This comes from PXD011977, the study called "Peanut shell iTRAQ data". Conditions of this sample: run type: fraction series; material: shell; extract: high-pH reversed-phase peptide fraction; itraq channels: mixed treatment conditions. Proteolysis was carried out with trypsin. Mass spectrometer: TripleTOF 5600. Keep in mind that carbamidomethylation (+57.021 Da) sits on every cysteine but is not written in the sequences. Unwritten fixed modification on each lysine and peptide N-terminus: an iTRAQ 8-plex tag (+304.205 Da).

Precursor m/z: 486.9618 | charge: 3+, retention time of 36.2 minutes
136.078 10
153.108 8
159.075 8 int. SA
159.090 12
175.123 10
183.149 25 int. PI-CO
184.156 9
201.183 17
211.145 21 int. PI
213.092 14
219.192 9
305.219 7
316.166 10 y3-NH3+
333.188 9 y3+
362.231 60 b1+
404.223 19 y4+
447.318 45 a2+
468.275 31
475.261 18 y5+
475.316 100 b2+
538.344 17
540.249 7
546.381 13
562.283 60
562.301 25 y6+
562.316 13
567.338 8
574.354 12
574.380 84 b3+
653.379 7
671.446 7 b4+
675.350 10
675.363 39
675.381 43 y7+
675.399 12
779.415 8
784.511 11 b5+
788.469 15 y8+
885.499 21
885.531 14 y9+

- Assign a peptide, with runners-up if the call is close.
  GLVPILSAASAR
Conf.: very strong, 99%

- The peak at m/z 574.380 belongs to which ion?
  The m/z 574.380 peak is b3+, meaning the first 3 residues (GLV), charge 1+.